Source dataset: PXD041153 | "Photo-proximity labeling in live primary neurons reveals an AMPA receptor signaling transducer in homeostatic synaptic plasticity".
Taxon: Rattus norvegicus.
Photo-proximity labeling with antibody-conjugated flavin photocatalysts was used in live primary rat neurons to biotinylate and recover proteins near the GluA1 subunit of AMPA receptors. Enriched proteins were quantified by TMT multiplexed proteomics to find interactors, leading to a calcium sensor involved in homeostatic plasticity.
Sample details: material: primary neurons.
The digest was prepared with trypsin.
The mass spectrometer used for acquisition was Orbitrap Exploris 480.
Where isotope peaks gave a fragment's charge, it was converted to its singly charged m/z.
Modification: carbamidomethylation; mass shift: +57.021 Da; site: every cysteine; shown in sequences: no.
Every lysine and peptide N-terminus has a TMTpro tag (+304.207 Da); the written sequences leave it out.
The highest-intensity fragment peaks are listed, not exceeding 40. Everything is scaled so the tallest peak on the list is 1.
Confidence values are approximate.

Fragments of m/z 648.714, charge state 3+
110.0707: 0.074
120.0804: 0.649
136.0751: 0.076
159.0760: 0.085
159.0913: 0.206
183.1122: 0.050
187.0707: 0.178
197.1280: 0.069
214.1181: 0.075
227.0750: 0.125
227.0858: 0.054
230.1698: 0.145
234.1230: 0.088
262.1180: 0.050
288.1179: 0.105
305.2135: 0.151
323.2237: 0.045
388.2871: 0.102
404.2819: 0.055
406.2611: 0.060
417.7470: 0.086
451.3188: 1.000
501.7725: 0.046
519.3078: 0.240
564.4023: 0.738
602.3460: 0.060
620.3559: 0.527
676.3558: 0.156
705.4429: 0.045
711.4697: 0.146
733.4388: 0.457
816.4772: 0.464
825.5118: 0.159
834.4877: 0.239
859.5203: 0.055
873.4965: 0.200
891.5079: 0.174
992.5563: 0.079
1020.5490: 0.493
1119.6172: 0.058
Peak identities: {"y1": 451.3188, "y2": 564.4023, "imm(F)": 120.0804, "b3": 620.3559, "b7": 1020.5490, "b5-H2O": 816.4772, "b4": 733.4388, "b2": 519.3078, "b5": 834.4877, "b6-H2O": 873.4965, "internal GE": 187.0707, "b6": 891.5079, "y4": 825.5118, "intact tag": 305.2135, "y3": 711.4697, "internal TGE": 288.1179, "internal NF-CO": 234.1230, "internal TG": 159.0760, "a7": 992.5563, "internal VN": 214.1181, "b3-H2O": 602.3460, "b8": 1119.6172, "b1": 404.2819, "internal NF": 262.1180, "a4": 705.4429}
Call: VDTLTGEVNFLK, confident, 99%
Measured neutral mass: 1943.120 Da